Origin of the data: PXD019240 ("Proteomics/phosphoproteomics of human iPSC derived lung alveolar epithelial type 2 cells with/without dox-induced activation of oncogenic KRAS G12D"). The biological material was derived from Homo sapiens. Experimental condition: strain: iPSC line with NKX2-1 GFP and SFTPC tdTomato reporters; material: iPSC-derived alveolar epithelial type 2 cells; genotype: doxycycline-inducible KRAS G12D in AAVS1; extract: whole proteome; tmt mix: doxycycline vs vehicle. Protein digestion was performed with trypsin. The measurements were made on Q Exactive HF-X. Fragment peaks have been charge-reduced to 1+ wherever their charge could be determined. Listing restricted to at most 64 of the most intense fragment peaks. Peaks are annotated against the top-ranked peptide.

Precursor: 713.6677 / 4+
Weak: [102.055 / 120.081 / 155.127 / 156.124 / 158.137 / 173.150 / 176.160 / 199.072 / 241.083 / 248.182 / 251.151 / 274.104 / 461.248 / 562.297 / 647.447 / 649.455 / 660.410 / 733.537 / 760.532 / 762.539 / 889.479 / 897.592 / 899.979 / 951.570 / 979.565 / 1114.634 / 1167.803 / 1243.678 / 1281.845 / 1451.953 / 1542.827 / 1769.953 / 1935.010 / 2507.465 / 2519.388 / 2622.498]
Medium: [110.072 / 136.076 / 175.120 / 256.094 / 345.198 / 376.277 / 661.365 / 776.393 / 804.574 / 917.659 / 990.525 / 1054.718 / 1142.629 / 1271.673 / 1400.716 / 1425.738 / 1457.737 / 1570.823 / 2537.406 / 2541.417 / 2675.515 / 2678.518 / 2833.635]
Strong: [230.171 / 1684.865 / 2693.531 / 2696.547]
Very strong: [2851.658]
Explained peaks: [(376.277, "y1 +K(tmt)"), (733.537, "y2 +K(tmt)"), (804.574, "y3 +A"), (917.659, "y4 +L"), (1054.718, "y5 +H"), (1167.803, "y6 +I"), (1281.845, "y7 +N"), (1451.953, "y9 +GI"), (2507.465, "y15"), (345.198, "b1 +(tmt)-D"), (979.565, "b4 +YNK(tmt)"), (1142.629, "b5 +Y"), (1271.673, "b6 +E"), (1400.716, "b7 +E"), (1457.737, "b8 +G"), (1570.823, "b9 +I"), (1684.865, "b10 +N"), (1935.010, "b12 +IH"), (951.570, "a4"), (1114.634, "a5"), (1243.678, "a6"), (1542.827, "a9"), (2851.658, "parent"), (102.055, "immonium E"), (110.072, "immonium H"), (136.076, "immonium Y"), (230.171, "whole tag")]
ID: (tmt)-DYNK(tmt)YEEGINIHLAK(tmt)K(tmt) 99%
Formula: C119[13C]16H215N27[15N]4O35; Error: +0.1 ppm; Bonds covered: 13 of 15; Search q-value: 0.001; Organism: Homo sapiens; Order not fixed by the main ion series: Y2-K4